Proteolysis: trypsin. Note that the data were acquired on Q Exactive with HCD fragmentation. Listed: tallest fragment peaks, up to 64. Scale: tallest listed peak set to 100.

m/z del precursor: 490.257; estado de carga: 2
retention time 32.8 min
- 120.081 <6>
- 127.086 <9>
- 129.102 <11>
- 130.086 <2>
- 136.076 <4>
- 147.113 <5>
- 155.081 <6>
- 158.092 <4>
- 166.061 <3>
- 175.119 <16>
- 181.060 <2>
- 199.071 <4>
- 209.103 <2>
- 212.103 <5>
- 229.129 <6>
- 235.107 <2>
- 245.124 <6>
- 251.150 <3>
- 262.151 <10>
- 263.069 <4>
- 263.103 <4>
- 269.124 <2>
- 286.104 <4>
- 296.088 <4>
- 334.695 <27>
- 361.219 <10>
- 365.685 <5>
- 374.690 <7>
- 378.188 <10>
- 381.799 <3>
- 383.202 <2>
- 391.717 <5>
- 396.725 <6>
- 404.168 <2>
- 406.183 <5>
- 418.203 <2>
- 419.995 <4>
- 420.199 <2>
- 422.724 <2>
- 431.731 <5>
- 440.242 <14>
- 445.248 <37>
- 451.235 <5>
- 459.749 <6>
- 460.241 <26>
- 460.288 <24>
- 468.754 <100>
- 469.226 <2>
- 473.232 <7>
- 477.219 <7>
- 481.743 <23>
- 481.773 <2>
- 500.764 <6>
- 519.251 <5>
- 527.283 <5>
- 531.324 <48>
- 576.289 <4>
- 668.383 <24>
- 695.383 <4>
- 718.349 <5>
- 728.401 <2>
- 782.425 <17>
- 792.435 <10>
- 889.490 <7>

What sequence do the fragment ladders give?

A neutral mass of 978.499 Da follows from the precursor at m/z 490.257 with charge 2+.

y ions in order from the C-terminus, measured from water plus a proton (19.018):
y1 175.119: +156.101 = R
y2 262.151: +87.032 = S
y3 361.219: +99.068 = V
y4 460.288: +99.069 = V
y5 531.324: +71.036 = A
y6 668.383: +137.059 = H
y7 782.425: +114.042 = N
The last y ion falls 197.08 short of MH+, which corresponds to a gap (residues unknown)

Combined: <197.08>NHAVVSR. These steps give only the mass of each gap.

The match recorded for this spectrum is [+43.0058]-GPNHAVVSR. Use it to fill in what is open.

The gap of 197.08 is [+43.0058]-GP, calculated 197.080.
Total: 978.500 Da calculated, 978.499 Da from the precursor.

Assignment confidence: 0.85
Peaks accounted for:
* 175.119 = y1
* 262.151 = y2
* 361.219 = y3
* 460.288 = y4
* 531.324 = y5
* 668.383 = y6
* 334.695 = y6++
* 782.425 = y7
* 391.717 = y7++
* 440.242 = y8++
* 158.092 = y1-NH3
* 245.124 = y2-NH3
* 383.202 = y7-NH3++
* 431.731 = y8-NH3++
* 481.743 = precursor-NH3++
* 420.199 = internal PNHA